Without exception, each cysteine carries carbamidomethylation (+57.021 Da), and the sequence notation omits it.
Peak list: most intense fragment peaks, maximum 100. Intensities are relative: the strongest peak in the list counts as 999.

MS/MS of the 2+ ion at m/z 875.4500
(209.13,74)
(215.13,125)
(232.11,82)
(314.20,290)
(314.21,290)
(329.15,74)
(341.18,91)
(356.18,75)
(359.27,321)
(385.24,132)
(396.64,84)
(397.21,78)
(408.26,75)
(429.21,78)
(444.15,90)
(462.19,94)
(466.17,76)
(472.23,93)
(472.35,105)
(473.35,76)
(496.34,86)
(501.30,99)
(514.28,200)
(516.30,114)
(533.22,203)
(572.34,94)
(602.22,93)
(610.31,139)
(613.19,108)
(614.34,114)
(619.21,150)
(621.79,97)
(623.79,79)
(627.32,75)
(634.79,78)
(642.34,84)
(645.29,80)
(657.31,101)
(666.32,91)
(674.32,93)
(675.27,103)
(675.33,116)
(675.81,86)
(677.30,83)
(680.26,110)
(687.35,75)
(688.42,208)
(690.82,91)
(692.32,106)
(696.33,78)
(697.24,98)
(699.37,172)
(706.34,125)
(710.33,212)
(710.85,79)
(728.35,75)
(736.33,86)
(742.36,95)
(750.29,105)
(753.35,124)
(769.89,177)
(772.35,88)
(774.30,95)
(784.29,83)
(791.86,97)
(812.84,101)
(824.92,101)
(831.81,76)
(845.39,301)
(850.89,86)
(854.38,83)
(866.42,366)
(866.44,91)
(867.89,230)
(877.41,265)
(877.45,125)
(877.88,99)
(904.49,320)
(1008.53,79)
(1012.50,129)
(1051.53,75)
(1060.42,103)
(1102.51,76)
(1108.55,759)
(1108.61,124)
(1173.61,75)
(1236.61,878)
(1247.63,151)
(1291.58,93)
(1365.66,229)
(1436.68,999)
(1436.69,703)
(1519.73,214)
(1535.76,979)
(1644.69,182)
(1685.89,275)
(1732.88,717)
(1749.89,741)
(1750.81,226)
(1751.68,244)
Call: TLVAEQGM[Oxidation]SEDTIVIK [very high, 99%]
Modifications: oxidation on M8 | Chemical formula: C74H128N18O28S | Monoisotopic mass: 1748.8866 Da | Precursor error: -0.7 ppm | Bond coverage: 11 of 15 | From protein: Protein AMBP (LOC109097725, A0A8C1LX45) | Location: 164-179 | Neutral mass: 1748.885 Da | Order not fixed by the main ion series: S9-E10, D11-T12, V14-K16
Fragment matches: {"y3": 359.27, "y4": 472.35, "y6": 688.42, "y8": 904.49, "y9": 1051.53, "y10": 1108.55, "y11": 1236.61, "y12": 1365.66, "y13": 1436.69, "y14": 1535.76, "y15^2": 824.92, "b3": 314.21, "b4": 385.24, "b5": 514.28, "b6": 642.34, "b7": 699.37, "y12-H2O^2": 674.32, "y13-NH3^2": 710.33, "p-H2O^2": 866.44, "p": 1749.89, "internal-AEQ": 329.15}

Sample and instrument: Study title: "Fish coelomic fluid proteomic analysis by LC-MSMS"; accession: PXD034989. Proteolysis was carried out with trypsin. Instrument: timsTOF Pro.